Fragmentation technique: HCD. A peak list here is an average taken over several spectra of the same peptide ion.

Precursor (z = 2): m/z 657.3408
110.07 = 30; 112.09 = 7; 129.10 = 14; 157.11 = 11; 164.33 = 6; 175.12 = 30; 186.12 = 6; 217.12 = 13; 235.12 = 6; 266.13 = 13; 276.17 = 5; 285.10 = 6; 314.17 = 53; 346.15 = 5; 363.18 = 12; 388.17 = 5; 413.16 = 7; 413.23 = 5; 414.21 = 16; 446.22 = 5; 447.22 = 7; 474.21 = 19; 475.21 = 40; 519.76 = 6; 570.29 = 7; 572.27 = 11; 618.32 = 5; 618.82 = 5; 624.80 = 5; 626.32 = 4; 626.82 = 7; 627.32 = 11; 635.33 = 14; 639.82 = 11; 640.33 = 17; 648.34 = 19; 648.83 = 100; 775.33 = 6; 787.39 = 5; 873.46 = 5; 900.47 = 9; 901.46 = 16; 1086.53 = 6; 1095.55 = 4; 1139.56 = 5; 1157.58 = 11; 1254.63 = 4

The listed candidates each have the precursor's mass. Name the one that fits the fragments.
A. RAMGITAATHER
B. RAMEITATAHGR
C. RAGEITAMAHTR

Candidate C. Series b and y, matched ions: 6 for A, 5 for B and 12 for C.

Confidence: 99%
Annotation: 110.07 [Imm-H], 112.09 [Imm-R-NH3], 157.11 [y1-H2O], 175.12 [y1], 276.17 [y2], 413.23 [y3], 414.21 [b4], 519.76 [b10 2+], 570.29 [b11 2+], 648.34 [parent-H2O 2+], 648.83 [parent-NH3 2+], 787.39 [y7], 873.46 [a9], 900.47 [y8], 901.46 [b9], 1086.53 [y10], 1139.56 [b11], 1157.58 [y11]